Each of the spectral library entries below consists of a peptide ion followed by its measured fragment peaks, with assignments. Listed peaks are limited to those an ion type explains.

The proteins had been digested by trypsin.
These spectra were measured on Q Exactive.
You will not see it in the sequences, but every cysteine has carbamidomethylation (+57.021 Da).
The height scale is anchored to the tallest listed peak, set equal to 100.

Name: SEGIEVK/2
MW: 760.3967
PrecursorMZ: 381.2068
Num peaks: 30
102.056 23 immonium E
129.103 37 y1-H2O
130.087 28 y1-NH3
143.118 52 internal GI-CO
147.113 48 y1
159.077 1 internal EG-CO
171.113 55 internal GI
187.072 4 internal EG
189.088 100 a2
199.072 1 b2-H2O
201.124 9 internal EV-CO
211.108 1 internal EV-H2O
215.139 2 internal IE-CO
217.082 25 b2
228.171 6 y2-H2O
229.120 2 internal EV
243.135 7 internal IE
246.182 47 y2
256.093 3 b3-H2O
274.104 7 b3
282.145 6 internal EGI-H2O
300.156 53 internal EGI
357.214 35 y3-H2O
375.224 12 y3
399.224 3 internal GIEV
429.198 2 internal EGIE
488.306 2 y4
545.330 40 y5
656.360 4 y6-H2O
674.371 3 y6
ID confidence: near certain, 99%

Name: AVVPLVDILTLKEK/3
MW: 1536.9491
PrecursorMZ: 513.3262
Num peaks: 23
129.103 53 y1-H2O
130.087 12 y1-NH3
143.118 100 a2
147.113 17 y1
171.113 75 b2
242.186 9 a3
258.145 14 y2-H2O
276.156 5 y2
310.212 13 internal VPL
328.186 8 internal LVD
328.222 3 internal ILT
342.202 3 internal DIL
386.240 3 y3-H2O
404.250 17 y3
425.241 37 internal PLVD
443.249 7 internal DILT
472.279 3 internal TLKE
517.336 7 y4
618.381 16 y5
731.466 7 y6
959.575 20 y8
1058.641 22 y9
1171.742 4 y10
ID confidence: near certain, 99%

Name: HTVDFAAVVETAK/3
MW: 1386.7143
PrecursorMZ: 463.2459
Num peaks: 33
110.072 80 immonium H
120.081 100 immonium F
129.102 43 y1-H2O
130.086 19 y1-NH3
143.118 26 internal AV-CO
147.113 50 y1
171.113 16 internal AV
200.140 9 y2-H2O
201.124 12 y2-NH3
211.119 4 a2
218.150 32 y2
229.118 22 internal VE
239.114 42 b2
270.182 3 internal AVV
312.155 8 internal VET-H2O
316.150 7 internal TVD
319.198 44 y3
330.165 9 internal VET
338.180 9 b3
430.230 18 y4-H2O
435.198 19 b4-H2O
448.241 28 y4
453.209 55 b4
547.310 69 y5
572.285 24 a5
582.267 10 b5-H2O
600.278 42 b5
646.379 23 y6
653.306 18 b6-H2O
671.316 25 b6
717.417 19 y7
724.336 4 b7-H2O
742.349 15 b7
ID confidence: near certain, 99%

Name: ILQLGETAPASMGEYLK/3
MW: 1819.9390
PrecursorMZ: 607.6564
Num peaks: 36
102.056 14 immonium E
129.103 42 y1-H2O
130.087 34 y1-NH3
136.076 59 immonium Y
141.103 67 internal AP-CO
147.113 48 y1
159.077 13 internal AS
169.098 43 internal AP
171.114 10 internal LG
187.072 38 internal GE
191.086 6 internal SM-CO
199.181 62 a2
214.156 18 internal LQ-CO
219.080 7 internal SM
227.176 30 b2
238.119 17 internal PAS-H2O
242.151 39 internal LQ
256.130 31 internal PAS
260.198 26 y2
270.110 38 internal GET-H2O
288.120 14 internal GET
300.156 12 internal LGE
318.112 23 internal MGE
350.136 33 internal GEY
355.235 53 b3
405.143 11 internal SMGE
423.260 32 y3
428.214 7 internal QLGE
552.305 9 y4
573.237 18 internal PASMGE
609.327 56 y5
737.417 9 b7-H2O
740.369 23 y6
827.399 88 y7
898.434 70 y8
995.490 100 y9
ID confidence: near certain, 99%

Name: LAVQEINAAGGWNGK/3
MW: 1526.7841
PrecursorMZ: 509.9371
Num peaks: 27
101.071 18 immonium Q
102.056 17 immonium E
129.066 8 internal AG
129.103 58 y1-H2O
130.087 22 y1-NH3
147.113 33 y1
157.134 23 a2
159.092 68 immonium W
185.129 38 b2
204.135 39 y2
228.135 32 internal VQ
240.098 7 internal QE-H2O
244.109 8 internal GW
258.109 26 internal QE
284.197 11 b3
301.152 16 y3-NH3
318.178 50 y3
357.179 21 internal VQE
412.256 8 b4
428.216 11 internal AVQE
504.258 12 y4
541.301 38 b5
561.280 22 y5
601.277 14 y6-NH3
618.301 100 y6
689.337 35 y7
760.375 8 y8
ID confidence: near certain, 99%